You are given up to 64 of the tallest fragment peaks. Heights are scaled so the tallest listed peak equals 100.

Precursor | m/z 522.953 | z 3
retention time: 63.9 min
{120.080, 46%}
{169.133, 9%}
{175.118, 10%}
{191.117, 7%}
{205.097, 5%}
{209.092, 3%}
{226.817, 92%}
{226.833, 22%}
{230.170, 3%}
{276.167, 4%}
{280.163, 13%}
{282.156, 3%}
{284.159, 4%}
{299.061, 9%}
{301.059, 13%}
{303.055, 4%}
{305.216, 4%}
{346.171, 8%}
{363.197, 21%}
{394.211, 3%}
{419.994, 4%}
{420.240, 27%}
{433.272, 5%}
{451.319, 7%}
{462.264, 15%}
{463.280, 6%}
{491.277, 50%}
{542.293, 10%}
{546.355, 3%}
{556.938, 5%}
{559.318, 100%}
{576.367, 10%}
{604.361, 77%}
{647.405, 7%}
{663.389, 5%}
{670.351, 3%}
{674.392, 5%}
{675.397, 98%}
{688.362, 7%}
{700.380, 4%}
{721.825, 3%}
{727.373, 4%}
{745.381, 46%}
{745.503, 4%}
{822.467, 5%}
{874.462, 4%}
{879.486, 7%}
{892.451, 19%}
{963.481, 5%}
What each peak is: 175.118 (y1) | 276.167 (y2) | 363.197 (y3) | 462.264 (y4) | 559.318 (y5) | 280.163 (y5²⁺) | 688.362 (y6) | 745.381 (y7) | 892.451 (y8) | 963.481 (y9) | 420.240 (b1) | 491.277 (b2) | 604.361 (b3) | 675.397 (b4) | 822.467 (b5) | 879.486 (b6) | 346.171 (y3-NH3) | 542.293 (y5-NH3) | 670.351 (y6-H2O) | 727.373 (y7-H2O) | 463.280 (a2) | 576.367 (a3) | 647.405 (a4) | 205.097 (int. FG) | 284.159 (int. PVS) | 120.080 (immonium F) | 305.216 (intact tag)
Peptide: (tmtpro)-DALAFGEPVSTR
Estimated confidence: high, 99%
Mods: a TMTpro tag on the N-terminus
Formula: C63[13C]7H112N16[15N]2O22
Theoretical neutral mass: 1565.8374 Da
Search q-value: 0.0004
Protein's organism: Bdellovibrio bacteriovorus
Residues the ladder does not order: none

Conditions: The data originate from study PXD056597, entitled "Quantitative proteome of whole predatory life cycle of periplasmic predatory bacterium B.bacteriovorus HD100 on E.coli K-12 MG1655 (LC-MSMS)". In terms of species, the sample is from Bdellovibrio bacteriovorus HD100. Sample conditions: strain: HD100 and K-12 MG1655; material: cell pellet; genotype: wild type; medium: Ca/HEPES buffer. Digestion: trypsin. These spectra were measured on Orbitrap Fusion Lumos.